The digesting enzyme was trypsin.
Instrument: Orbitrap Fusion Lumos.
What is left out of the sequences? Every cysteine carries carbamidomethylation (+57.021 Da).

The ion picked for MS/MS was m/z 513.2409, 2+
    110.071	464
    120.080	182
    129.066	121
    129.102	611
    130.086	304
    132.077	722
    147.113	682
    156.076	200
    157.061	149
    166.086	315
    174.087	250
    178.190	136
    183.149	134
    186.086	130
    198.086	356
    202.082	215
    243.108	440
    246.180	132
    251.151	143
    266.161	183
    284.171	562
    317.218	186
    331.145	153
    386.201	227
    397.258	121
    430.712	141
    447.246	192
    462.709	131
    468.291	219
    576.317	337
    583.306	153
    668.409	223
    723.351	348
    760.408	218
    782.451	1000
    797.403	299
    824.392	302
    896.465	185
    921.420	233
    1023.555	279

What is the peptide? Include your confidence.
NSTM(+15.99)MQAVK (95%)

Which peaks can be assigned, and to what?
y(1): 147.11
y(2): 246.18
y(3): 317.22
y(5): 576.32
y(6): 723.35
y(7): 824.39
b(2): 202.08
y(1)-H2O: 129.10
y(1)-NH3: 130.09
a(2): 174.09
internal MQA: 331.15

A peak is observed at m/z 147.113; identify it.
That's y(1) at m/z 147.113, in other words the last residue (K), charge 1+.

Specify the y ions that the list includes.
y1, y2, y3, y5, y6 and y7.